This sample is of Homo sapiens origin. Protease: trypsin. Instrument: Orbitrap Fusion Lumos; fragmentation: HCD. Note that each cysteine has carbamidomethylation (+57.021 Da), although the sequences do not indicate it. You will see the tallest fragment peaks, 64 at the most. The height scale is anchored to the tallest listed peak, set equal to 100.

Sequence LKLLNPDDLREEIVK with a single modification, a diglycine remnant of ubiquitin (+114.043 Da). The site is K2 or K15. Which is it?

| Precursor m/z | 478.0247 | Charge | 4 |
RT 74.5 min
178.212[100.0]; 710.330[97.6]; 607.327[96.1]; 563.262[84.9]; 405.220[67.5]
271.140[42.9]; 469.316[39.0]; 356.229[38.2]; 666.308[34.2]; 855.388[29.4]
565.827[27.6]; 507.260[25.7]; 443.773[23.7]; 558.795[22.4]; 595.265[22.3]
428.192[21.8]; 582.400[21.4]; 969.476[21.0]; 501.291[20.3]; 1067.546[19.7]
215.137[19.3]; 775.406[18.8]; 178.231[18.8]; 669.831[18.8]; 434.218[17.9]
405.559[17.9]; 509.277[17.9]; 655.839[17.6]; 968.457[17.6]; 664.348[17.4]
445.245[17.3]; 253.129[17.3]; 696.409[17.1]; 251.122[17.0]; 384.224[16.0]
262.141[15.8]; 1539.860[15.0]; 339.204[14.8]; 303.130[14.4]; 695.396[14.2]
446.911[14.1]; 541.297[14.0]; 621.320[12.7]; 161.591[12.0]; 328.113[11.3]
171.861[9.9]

Supporting ion data: y_10+++ at 405.220, b_3 at 469.316 and y_10++ at 607.327. Fit: K2, not K15. Assigned site K2: LK(gg)LLNPDDLREEIVK.

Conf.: 0.99
Interpreted peaks:
- int PDD, 328.11
- b_2-NH3, 339.20
- b_2, 356.23
- y_10+++, 405.22
- y_7++, 443.77
- b_3, 469.32
- y_8++, 501.29
- y_9++, 558.80
- b_4, 582.40
- y_10++, 607.33
- y_11-NH3++, 655.84
- y_11++, 664.35